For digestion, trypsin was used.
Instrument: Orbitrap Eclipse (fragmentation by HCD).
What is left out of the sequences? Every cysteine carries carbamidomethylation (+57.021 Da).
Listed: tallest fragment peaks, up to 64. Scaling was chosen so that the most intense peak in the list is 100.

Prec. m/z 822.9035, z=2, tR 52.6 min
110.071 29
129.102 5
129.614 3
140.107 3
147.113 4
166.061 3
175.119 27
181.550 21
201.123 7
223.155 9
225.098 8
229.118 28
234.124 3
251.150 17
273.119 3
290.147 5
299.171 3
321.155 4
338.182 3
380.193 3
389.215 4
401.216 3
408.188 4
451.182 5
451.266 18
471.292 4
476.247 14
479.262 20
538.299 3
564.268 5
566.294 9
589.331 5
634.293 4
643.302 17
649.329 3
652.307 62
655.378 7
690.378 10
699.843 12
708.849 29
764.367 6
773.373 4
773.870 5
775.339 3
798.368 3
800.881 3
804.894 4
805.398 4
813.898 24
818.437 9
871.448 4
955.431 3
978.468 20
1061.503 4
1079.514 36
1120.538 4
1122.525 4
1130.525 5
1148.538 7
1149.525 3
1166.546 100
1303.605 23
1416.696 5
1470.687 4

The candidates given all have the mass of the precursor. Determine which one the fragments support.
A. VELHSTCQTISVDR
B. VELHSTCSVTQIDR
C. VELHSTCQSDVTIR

It's A: VELHSTCQTISVDR.

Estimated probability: 99%
Explained peaks:
y10+: 1166.546
y11++: 652.307
y9+: 1079.514
immonium H: 110.071
y12++: 708.849
b2+: 229.118
y1+: 175.119
prec-H2O++: 813.898
y11+: 1303.605
b4+: 479.262
y8+: 978.468
a4+: 451.266
y11-H2O++: 643.302
LH internal: 251.150
y4+: 476.247
y12-H2O++: 699.843
y6+: 690.378
LH-CO internal: 223.155
y7+: 818.437
b5+: 566.294
HS internal: 225.098
y10-H2O+: 1148.538
a2+: 201.123
y13-H2O++: 764.367
y13++ iso1: 773.870
y2+: 290.147
y12+: 1416.696
y5+: 589.331
y13++: 773.373
y9-H2O+: 1061.503
y3+: 389.215
b13+: 1470.687
b8+: 955.431
a5+: 538.299
y10-NH3+: 1149.525
LHS internal: 338.182
ELH internal: 380.193
y2-NH3+: 273.119
b6-H2O+: 649.329